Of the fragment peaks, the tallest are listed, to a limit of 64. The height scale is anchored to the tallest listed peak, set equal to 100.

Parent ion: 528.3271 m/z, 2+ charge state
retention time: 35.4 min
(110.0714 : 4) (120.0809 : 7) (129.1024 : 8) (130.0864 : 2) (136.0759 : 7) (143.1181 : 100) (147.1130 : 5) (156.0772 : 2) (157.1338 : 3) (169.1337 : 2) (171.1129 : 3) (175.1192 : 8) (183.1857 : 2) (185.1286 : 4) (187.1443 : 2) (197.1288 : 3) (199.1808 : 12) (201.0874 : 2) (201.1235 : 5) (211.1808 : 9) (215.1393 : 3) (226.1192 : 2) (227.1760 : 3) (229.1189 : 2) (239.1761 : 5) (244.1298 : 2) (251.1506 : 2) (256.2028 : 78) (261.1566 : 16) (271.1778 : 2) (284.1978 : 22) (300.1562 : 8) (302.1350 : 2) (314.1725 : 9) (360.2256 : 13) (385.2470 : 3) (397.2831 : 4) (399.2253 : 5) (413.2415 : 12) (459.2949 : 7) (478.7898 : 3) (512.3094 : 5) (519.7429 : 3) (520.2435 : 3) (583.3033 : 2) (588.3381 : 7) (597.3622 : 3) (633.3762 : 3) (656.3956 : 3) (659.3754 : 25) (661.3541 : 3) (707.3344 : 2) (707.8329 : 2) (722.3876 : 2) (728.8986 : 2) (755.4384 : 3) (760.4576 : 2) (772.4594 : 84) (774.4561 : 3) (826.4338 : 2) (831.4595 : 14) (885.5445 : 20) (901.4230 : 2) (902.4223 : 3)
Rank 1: (+57.02)-IIIAEVVNK
Confidence: 0.85
PTMs: carbamidomethylation on the N-terminus; Formula: C48H86N12O14; Theoretical neutral mass: 1054.6386 Da; Precursor error: +0.9 ppm; Bond coverage: 8 of 8; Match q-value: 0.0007; Precursor neutral mass: 1054.640 Da
Labelled peaks: 147.1130: y1 | 261.1566: y2 | 360.2256: y3 | 459.2949: y4 | 588.3381: y5 | 659.3754: y6 | 772.4594: y7 | 885.5445: y8 | 171.1129: b1 | 284.1978: b2 | 397.2831: b3 | 597.3622: b5 | 129.1024: y1-H2O | 130.0864: y1-NH3 | 244.1298: y2-NH3 | 755.4384: y7-NH3 | 143.1181: a1 | 256.2028: a2 | 157.1338: int. IA-CO | 185.1286: int. IA | 199.1808: int. II-CO | 201.0874: int. AE | 201.1235: int. EV-CO | 227.1760: int. II | 229.1189: int. EV | 300.1562: int. AEV | 314.1725: int. IAE | 399.2253: int. AEVV | 413.2415: int. IAEV

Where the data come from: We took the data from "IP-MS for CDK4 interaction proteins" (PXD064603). Sampled organism(s): Homo sapiens. Recorded for this sample: strain: HEK-293T; material: cells; genotype: Flag-CDK4 overexpression; treatment: anti-Flag immunoprecipitation; time: 48 h after transfection; extract: Flag M2-agarose pull-down, SDS-PAGE. The digest was prepared with trypsin. The fragmentation method was HCD, and the measurements were made on Orbitrap Fusion Lumos.